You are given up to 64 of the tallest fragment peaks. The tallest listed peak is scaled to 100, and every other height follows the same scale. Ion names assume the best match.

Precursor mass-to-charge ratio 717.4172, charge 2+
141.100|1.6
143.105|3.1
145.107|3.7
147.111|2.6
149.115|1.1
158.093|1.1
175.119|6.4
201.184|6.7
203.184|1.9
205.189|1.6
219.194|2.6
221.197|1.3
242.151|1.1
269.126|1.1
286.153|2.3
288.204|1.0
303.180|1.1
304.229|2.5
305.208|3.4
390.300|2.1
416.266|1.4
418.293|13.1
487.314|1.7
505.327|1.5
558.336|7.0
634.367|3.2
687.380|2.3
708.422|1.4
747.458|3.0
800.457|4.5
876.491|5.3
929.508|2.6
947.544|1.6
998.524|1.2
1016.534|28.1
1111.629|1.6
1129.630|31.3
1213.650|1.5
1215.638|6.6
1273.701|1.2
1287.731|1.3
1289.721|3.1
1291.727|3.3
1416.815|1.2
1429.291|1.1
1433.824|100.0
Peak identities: parent = 1433.824 | y9 = 1016.534 | b1 = 418.293 | y5 = 558.336 | y1 = 175.119 | b5 = 876.491 | y7 = 800.457 | b3 = 634.367 | b4 = 747.458 | y8 = 929.508 | y2-NH3 = 286.153 | y6 = 687.380 | a1 = 390.300 | b2-H2O = 487.314 | b6 = 947.544 | b2 = 505.327 | y3 = 416.266 | parent-H2O++ = 708.422 | y9-H2O = 998.524 | y1-NH3 = 158.093 | y2 = 303.180
Peptide: [iTRAQ8plex]-LSELEAALQR, almost certain, 99%
Chemical formula: C55[13C]7H108N17[15N]O20
Error: +0.4 ppm
Explained intensity: 69%
Bonds covered: 9 of 9
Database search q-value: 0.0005
Measured neutral mass: 1432.820 Da

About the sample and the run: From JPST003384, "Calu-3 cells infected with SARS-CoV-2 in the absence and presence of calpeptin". The sample derives from Homo sapiens. Sample conditions: strain: Calu-3; material: cells. Cleavage enzyme: trypsin. Acquired on TripleTOF 5600.